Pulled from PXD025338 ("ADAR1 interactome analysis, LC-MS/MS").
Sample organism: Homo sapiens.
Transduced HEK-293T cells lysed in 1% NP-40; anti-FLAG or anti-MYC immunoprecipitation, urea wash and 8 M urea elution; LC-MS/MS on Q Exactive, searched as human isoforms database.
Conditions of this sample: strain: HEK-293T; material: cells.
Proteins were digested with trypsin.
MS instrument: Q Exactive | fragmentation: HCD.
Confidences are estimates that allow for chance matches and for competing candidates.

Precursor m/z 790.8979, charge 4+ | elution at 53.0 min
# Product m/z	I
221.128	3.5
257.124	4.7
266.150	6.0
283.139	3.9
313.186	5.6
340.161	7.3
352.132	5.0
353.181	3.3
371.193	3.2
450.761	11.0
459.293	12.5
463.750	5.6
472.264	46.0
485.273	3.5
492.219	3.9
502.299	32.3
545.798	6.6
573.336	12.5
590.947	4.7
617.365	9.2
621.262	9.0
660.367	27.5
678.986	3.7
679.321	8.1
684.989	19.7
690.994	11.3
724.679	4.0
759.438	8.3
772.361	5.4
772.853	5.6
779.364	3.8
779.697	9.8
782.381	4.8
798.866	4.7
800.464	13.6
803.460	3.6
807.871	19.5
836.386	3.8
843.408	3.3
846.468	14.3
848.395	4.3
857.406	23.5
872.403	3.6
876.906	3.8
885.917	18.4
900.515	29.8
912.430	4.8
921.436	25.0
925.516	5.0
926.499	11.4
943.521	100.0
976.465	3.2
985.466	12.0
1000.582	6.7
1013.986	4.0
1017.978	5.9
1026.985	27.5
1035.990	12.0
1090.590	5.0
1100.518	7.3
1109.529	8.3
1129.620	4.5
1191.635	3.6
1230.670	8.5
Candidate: EGPAHEPKFQYC[Carbamidomethyl]VAVGAQTFPSVSAPSK[Carbamyl]K (strong) or EGPAHEPKFQYC[Carbamidomethyl]VAVGAQTFPSVSAPSKK[Carbamyl] (very weak)
Positional isomers that this scan does not fully resolve.
Molecular formula: C141H214N38O43S
Monoisotopic mass: 3159.5448 Da
Matched intensity: 69%
Bond coverage: 15 of 28
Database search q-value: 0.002
From protein: Double-stranded RNA-specific adenosine deaminase (ADAR, P55265)
Protein's organism: Homo sapiens
Measured neutral mass: 3159.562 Da
Order not shown by the fragments: E1-H5, P7-V13, P26-K29
Ions assigned (best match):
y4	502.299
y5	573.336
y6	660.367
y7	759.438
y8	846.468
y9	943.521
y9++	472.264
y10	1090.590
y10++	545.798
y11	1191.635
b5	492.219
b6	621.262
b13++	772.361
b14++	807.871
b15++	857.406
b16++	885.917
b16+++	590.947
b17++	921.436
b18++	985.466
b19++	1035.990
b19+++	690.994
b20++	1109.529
y4-NH3	485.273
y9-H2O	925.516
y9-NH3	926.499
y9-NH3++	463.750
b14-H2O++	798.866
b15-H2O++	848.395
b16-H2O++	876.906
b17-H2O++	912.430
b19-H2O++	1026.985
b20-H2O++	1100.518
internal-GAQ	257.124
internal-PSVS	371.193